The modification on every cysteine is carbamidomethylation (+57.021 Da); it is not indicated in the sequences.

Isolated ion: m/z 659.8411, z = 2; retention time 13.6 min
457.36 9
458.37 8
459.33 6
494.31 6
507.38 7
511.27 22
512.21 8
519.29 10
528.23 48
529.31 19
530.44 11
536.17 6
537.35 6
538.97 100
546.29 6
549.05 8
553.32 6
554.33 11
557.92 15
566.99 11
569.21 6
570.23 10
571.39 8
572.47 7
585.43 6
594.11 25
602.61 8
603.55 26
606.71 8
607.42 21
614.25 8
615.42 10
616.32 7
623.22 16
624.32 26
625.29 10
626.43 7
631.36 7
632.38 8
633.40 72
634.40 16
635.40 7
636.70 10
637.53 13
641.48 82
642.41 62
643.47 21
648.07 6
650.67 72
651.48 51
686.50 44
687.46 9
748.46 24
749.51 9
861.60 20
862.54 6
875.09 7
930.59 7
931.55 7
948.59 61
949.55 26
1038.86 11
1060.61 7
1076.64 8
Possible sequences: {"LEKSLDNGRTW": 0.99}
Elemental formula: C57H91N17O19
Calculated mass: 1317.6677 Da
Error: -0.1 ppm
Share of listed intensity explained: 46%
Stretches of unproven order: G8-T10
Fragment ions:
m/z 519.29: y4
m/z 633.40: y5 +N
m/z 748.46: y6 +D
m/z 861.60: y7 +L
m/z 948.59: y8 +S
m/z 1076.64: y9 +K
m/z 538.97: y9(2+)
m/z 603.55: y10(2+) +E
m/z 458.37: b4
m/z 686.50: b6 +LD
m/z 557.92: b10(2+)
m/z 615.42: y5-H2O
m/z 930.59: y8-H2O
m/z 554.33: b5-NH3
m/z 650.67: p-H2O(2+)
m/z 634.40: y5 13C
m/z 687.46: b6 13C
m/z 749.51: y6 13C
m/z 862.54: y7 13C
m/z 949.55: y8 13C

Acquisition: Taxonomy: Homo sapiens. Experimental condition: strain: Expi293F; material: purified protein from PI-PLC-released cell supernatant; genotype: transient expression of HA-NTNG2; extract: HA affinity purification, in-gel chymotrypsin digest. The protein sample was treated with chymotrypsin for digestion. MS instrument: LTQ Orbitrap Velos. MS2 resolution: low (0.5 m/z tolerance).